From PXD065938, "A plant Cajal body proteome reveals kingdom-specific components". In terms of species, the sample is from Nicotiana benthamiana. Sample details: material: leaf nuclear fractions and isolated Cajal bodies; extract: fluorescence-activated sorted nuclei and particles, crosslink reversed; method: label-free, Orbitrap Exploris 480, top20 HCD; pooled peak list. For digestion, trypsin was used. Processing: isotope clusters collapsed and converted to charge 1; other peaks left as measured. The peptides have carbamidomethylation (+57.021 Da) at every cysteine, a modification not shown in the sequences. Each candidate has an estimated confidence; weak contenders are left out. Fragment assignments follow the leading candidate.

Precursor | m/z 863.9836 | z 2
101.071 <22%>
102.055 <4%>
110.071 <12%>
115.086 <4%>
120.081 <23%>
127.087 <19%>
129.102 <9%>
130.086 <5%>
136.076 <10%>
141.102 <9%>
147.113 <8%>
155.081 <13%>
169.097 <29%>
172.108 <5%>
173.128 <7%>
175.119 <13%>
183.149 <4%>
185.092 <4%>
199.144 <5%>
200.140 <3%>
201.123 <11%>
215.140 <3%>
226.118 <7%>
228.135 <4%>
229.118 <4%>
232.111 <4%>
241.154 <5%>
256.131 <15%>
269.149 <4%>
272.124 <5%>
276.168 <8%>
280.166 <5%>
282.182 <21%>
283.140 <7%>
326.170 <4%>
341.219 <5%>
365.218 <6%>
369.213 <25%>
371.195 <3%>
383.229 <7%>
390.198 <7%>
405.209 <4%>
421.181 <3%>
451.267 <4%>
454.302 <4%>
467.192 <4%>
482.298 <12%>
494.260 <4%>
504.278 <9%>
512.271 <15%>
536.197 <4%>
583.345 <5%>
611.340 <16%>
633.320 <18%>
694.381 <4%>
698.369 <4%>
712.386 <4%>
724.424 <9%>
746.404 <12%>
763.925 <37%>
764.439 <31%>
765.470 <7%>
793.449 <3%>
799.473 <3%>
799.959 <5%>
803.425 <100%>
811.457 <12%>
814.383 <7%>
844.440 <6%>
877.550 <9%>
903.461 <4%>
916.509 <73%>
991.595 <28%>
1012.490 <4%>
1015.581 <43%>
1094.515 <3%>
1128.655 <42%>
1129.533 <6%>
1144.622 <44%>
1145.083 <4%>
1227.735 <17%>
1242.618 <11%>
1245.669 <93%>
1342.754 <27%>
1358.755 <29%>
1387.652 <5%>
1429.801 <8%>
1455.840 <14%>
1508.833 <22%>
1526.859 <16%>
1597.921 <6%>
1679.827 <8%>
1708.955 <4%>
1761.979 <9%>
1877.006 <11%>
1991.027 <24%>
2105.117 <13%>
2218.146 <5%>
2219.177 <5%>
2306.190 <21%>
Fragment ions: 175.119 (y1) | 276.168 (y2) | 405.209 (y3) | 504.278 (y4) | 633.320 (y5) | 746.404 (y6) | 803.425 (y7) | 916.509 (y8) | 1015.581 (y9) | 1144.622 (y10) | 1245.669 (y11) | 1358.755 (y12) | 1429.801 (y13) | 763.925 (y14 2+) | 201.123 (b2) | 369.213 (b4) | 482.298 (b5) | 583.345 (b6) | 712.386 (b7) | 811.457 (b8) | 1508.833 (y14-H2O) | 280.166 (b3-H2O) | 694.381 (b7-H2O) | 793.449 (b8-H2O) | 173.128 (a2) | 341.219 (a4) | 454.302 (a5) | 141.102 (PA-CO internal) | 169.097 (PA internal) | 185.092 (SP internal) | 215.140 (LT internal) | 229.118 (EV internal) | 256.131 (SPA internal) | 282.182 (PAL internal) | 383.229 (PALT internal) | 512.271 (PALTE internal) | 611.340 (PALTEV internal) | 102.055 (E immonium)
Assignment: LSPALTEVLGIEVETR, probability 99%
Modified residues: none
Precursor neutral mass: 1725.953 Da
Residues the ladder does not order: L1-S2